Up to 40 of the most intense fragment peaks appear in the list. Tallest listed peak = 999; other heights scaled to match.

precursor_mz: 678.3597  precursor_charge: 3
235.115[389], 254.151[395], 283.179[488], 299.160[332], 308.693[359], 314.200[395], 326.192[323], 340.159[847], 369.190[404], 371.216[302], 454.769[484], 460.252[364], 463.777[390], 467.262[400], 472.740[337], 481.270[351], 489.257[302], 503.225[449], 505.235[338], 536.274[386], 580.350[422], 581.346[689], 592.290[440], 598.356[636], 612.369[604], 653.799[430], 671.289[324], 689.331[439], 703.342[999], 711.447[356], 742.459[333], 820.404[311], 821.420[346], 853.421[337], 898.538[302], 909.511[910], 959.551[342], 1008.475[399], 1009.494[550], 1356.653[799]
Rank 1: VGAVASLIQSVASFSIYSPH [fairly confident, 90%]
Formula: C93H145N23O28
Monoisotopic mass: 2032.0629 Da
Error: -2.8 ppm
Intensity explained: 30%
Backbone bonds with an ion: 6 of 19
Observed mass: 2032.057 Da
Order not shown by the fragments: V1-L7, Q9-V11, A12-F14, S15-I16, S18-H20
Annotated peaks: 340.16 = y3, 467.26 = b6-18, 503.23 = y4, 580.35 = b7-18, 598.36 = b7, 703.34 = y6, 711.45 = b8, 909.51 = b10-17, 1008.48 = y9

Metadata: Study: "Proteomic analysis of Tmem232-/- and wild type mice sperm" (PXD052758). organism=Mus musculus. Experimental condition: material: sperm from caudal epididymis; time: 8 weeks old; multiplexed genotypes: Tmem232 knockout and wild type. Digestion: trypsin. Note that the instrument was timsTOF Pro. Peaks come from MaxQuant's processed lists, in which most multiply charged fragments are given as 1+.